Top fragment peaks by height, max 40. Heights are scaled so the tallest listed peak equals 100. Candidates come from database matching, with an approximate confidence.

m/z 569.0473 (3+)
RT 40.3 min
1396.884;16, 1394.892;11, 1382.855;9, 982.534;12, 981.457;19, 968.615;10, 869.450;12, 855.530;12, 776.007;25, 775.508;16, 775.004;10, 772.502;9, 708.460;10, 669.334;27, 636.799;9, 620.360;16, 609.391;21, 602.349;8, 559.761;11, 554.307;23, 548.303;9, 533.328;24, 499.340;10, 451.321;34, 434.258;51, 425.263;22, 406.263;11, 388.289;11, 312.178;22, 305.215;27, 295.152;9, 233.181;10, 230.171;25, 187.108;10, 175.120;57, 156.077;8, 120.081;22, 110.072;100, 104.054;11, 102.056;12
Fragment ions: 451.321 y1 +K(+304.21); 609.391 y3 +GT; 708.460 y4 +V; 855.530 y5 +F; 968.615 y6 +I; 499.340 b3(2+) +(+304.21)-K(+304.21)IF; 120.081 imm(F); 305.215 tag ion
Leading candidate: (+304.21)-K(+304.21)IFVGTK(+304.21)
Chance of being right: 0.99
PTMs: a TMTpro tag on the N-terminus, a TMTpro tag on K1 and a TMTpro tag on K7 | Chemical formula: C62[13C]21H140N12[15N]6O18 | Precursor error: +4.7 ppm | Intensity explained: 19% | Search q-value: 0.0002 | Protein's organism: Mus musculus | Observed mass: 1704.120 Da

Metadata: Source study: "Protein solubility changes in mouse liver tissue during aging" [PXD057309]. Species sampled: Mus musculus. Sample conditions: run type: fraction series; material: liver; fraction: 22. Proteins were digested with trypsin. The mass spectrometer used was Orbitrap Exploris 480, with HCD as the fragmentation method.